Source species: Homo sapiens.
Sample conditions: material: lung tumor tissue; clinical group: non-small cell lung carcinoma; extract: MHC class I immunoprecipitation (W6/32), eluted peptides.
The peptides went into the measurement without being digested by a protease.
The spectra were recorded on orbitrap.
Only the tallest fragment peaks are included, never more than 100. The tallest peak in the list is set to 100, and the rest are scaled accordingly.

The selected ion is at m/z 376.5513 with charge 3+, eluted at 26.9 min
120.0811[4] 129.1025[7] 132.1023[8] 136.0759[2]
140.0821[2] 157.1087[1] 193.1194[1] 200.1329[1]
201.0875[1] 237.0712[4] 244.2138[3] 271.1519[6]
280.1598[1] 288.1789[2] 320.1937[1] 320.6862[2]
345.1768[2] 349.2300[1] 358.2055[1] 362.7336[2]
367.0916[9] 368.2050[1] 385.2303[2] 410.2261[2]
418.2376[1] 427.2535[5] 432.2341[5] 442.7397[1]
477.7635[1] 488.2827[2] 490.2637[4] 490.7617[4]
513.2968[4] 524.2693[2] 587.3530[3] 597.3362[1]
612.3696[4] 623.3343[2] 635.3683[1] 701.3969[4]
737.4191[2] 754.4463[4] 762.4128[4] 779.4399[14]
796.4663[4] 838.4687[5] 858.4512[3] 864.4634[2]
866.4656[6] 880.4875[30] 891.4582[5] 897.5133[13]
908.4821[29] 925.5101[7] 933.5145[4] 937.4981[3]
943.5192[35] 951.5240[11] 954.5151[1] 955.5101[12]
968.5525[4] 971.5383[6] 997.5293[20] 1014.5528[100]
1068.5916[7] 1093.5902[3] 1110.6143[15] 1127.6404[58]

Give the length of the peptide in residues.
The peptide is 9 residues long.

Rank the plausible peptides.
RNRNVREAL, probability 0.99

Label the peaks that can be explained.
132.1023 is y1, 488.2827 is y4, 587.3530 is y5, 701.3969 is y6, 971.5383 is y8, 271.1519 is b2, 427.2535 is b3, 320.6862 is b5(2+), 796.4663 is b6, 925.5101 is b7, 954.5151 is y8-NH3, 477.7635 is y8-NH3(2+), 410.2261 is b3-NH3, 524.2693 is b4-NH3, 623.3343 is b5-NH3, 779.4399 is b6-NH3, 908.4821 is b7-NH3, 490.2637 is b8-NH3(2+), 897.5133 is a7, 1127.6404 is parent, 490.7617 is b8-NH3(2+) isotope

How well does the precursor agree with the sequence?
The calculated m/z is 376.5513, so the error is +0.1 ppm.